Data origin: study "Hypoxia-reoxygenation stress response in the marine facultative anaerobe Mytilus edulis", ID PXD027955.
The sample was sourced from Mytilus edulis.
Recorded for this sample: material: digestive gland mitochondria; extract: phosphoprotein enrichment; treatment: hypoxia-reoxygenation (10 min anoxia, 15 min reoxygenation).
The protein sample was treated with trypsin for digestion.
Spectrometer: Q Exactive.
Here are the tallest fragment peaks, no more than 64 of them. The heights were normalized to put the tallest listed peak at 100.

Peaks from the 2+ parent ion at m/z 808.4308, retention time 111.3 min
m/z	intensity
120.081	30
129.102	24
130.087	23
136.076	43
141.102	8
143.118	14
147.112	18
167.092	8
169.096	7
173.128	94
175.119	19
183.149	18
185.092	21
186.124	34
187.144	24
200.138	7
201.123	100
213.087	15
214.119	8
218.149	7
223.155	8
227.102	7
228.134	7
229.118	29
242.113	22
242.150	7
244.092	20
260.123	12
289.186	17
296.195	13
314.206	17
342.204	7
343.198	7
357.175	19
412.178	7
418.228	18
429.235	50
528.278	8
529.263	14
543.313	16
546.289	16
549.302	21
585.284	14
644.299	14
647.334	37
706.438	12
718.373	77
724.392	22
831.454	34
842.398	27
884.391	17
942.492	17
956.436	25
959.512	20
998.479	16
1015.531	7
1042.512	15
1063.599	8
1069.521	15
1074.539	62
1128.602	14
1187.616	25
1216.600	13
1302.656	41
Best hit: SLLDIDQIATQEAAK
Estimated confidence: 99%
Molecular formula: C69H118N18O26; Error: +0.4 ppm; Cleavages seen: 13 of 14; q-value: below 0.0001; Protein match: PARP9 (MEDL_4745, A0A8S3PZ66); Protein positions: 457-471; Precursor neutral mass: 1614.847 Da; Order not shown by the fragments: S1-L2
Annotation:
ion	m/z
y1-18	129.102
y1-17	130.087
y1	147.112
a2	173.128
y2-18	200.138
b2	201.123
y2	218.149
LD internal	229.118
QI internal	242.150
DQ internal	244.092
y3	289.186
b3-18	296.195
b3	314.206
LLD internal	342.204
IDQ internal	357.175
y4	418.228
b4	429.235
y5-18	528.278
y5-17	529.263
y5	546.289
y6	647.334
y7	718.373
y8	831.454
y9-17	942.492
y9	959.512
y10	1074.539
y11	1187.616
y12	1302.656